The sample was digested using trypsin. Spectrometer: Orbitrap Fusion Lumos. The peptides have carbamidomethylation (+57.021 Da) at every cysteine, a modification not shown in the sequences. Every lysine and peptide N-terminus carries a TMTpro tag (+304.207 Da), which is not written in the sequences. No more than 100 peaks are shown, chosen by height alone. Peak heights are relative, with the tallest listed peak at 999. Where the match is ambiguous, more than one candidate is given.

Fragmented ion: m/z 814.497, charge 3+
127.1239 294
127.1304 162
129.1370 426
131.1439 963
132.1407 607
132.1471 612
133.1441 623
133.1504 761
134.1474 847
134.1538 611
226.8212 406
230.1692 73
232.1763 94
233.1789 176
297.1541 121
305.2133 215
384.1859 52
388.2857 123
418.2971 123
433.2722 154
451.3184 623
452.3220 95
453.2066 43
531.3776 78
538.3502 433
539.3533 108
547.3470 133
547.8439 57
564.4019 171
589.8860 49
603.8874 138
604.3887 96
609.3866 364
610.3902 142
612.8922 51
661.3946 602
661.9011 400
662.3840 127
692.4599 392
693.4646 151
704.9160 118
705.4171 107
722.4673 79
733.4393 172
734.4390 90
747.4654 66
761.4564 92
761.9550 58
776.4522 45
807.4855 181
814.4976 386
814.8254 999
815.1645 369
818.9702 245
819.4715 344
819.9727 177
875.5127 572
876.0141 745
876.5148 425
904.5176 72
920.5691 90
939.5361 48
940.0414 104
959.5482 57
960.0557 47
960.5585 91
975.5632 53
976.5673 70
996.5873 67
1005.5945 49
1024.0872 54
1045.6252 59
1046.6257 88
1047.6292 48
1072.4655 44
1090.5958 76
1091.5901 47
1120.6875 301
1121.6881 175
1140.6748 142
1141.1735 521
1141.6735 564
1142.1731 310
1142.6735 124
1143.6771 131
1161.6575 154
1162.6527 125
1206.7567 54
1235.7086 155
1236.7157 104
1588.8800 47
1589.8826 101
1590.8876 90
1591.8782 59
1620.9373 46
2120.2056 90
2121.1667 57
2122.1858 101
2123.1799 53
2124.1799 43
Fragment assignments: reporter ion = 127.1239; reporter ion = 127.1304; reporter ion = 129.1370; reporter ion = 131.1439; reporter ion = 132.1407; reporter ion = 132.1471; reporter ion = 133.1441; reporter ion = 133.1504; reporter ion = 134.1474; reporter ion = 134.1538; tag ion = 305.2133; b1 = 433.2722; y1 = 451.3184; y1 13C = 452.3220; b4++ = 547.3470; b4++ 13C = 547.8439; y2 = 564.4019; b5++ = 603.8874; b5++ 13C = 604.3887; b6++ = 661.3946; b6++ 13C = 661.9011; y4 = 692.4599; y4 13C = 693.4646; b7++ = 704.9160; b7++ 13C = 705.4171; b8++ = 761.4564; b8++ 13C = 761.9550; y5 = 807.4855; p+++ = 814.4976; p+++ 13C = 814.8254; p+++ 13C2 = 815.1645; b10++ = 875.5127; b10++ 13C = 876.0141; b10++ 13C2 = 876.5148; y6 = 920.5691; b12++ = 939.5361; y12-NH3++ = 940.0414; y13-NH3++ = 996.5873; y8 = 1120.6875; y8 13C = 1121.6881; b5 = 1206.7567; y9 = 1235.7086; y9 13C = 1236.7157
Proposed peptide: QLDKLN[Deamidated]SLLDGALK (very strong)
Modified residues: deamidation on N6
Chemical formula: C91[13C]21H192N20[15N]6O32
Monoisotopic mass: 2440.4723 Da
Matched intensity: 66%
Bonds covered: 10 of 13
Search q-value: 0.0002
Measured neutral mass: 2440.469 Da
Residues the ladder does not order: L2-K4, G11-A12